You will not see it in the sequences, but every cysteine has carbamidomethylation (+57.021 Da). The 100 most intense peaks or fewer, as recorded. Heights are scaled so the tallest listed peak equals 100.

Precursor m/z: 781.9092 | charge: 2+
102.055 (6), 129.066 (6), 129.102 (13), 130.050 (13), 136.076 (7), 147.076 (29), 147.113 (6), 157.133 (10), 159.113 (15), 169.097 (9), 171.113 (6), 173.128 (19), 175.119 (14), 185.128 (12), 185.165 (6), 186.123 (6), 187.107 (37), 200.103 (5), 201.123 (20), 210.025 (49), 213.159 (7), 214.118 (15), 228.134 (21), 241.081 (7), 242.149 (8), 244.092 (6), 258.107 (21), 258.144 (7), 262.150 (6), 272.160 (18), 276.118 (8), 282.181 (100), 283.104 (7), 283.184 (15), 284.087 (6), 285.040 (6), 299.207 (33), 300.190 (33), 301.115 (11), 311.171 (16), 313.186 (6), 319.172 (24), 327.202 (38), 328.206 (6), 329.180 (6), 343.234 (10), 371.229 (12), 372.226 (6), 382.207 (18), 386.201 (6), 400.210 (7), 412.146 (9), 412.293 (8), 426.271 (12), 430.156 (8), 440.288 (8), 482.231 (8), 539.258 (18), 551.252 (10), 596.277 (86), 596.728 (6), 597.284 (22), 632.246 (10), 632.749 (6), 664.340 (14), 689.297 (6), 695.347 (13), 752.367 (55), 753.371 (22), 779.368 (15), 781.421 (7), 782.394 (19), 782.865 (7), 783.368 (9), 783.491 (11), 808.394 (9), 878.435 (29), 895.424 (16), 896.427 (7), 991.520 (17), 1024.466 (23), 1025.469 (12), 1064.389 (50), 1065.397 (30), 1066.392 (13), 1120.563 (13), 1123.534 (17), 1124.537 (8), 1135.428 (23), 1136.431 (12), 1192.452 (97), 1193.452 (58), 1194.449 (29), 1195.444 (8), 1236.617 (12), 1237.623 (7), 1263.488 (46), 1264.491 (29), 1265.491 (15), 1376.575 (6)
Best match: IGGVLVESGSNFQQK
Probability correct: 90%
Modifications: none
Formula: C68H111N19O23
Calculated monoisotopic mass: 1561.8100 Da
Explained intensity: 16%
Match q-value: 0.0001
Ion assignments:
y1: 147.11
y5: 664.34
y7: 808.39
y8: 895.42
y9: 1024.47
y10: 1123.53
y11: 1236.62
b2: 171.11
b3: 228.13
b4: 327.20
b5: 440.29
y1-H2O: 129.10
y2-NH3: 258.14
y3-NH3: 386.20
a4: 299.21
a5: 412.29
Imm-E: 102.06
b4 13C: 328.21
y8 13C: 896.43
y9 13C: 1025.47
y10 13C: 1124.54
y11 13C: 1237.62

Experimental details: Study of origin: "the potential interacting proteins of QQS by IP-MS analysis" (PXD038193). organism=Arabidopsis thaliana. Experimental condition: material: anthers; time: flower stage 12-15; genotype: wild type; extract: anti-FLAG immunoprecipitation. Protein digestion was performed with trypsin. Measured on LTQ (HCD).